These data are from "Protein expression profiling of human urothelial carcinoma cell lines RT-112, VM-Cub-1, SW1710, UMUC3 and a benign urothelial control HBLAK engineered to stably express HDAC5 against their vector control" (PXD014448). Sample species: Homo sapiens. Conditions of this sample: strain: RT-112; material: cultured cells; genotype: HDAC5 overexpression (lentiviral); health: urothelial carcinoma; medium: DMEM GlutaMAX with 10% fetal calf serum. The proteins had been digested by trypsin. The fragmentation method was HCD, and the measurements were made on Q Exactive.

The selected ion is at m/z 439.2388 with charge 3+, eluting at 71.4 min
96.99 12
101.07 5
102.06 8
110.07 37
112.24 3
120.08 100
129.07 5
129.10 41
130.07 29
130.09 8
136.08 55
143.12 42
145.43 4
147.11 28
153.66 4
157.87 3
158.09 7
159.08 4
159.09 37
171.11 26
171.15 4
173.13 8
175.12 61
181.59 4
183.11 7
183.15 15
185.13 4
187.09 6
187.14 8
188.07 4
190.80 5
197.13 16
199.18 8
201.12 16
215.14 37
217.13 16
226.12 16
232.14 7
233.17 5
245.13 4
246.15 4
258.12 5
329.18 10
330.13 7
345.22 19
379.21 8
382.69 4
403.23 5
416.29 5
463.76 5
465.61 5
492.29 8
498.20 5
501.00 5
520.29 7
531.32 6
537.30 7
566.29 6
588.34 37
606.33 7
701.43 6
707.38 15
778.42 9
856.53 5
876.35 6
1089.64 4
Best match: EEAWVIGSVVAR
Estimated confidence: almost certain
Modified residues: none | Chemical formula: C59H94N16O18 | Intensity explained: 21% | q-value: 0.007 | Organism: Homo sapiens | Stretches of unproven order: E1-A3, W4-V5, S8-V9
Matched peaks: {"175.12": "y1 +R", "246.15": "y2 +A", "345.22": "y3 +V", "531.32": "y5 +SV", "588.34": "y6 +G", "701.43": "y7 +I", "330.13": "b3 +EEA", "158.09": "y1-NH3", "498.20": "b4-H2O", "102.06": "a1", "159.09": "imm W"}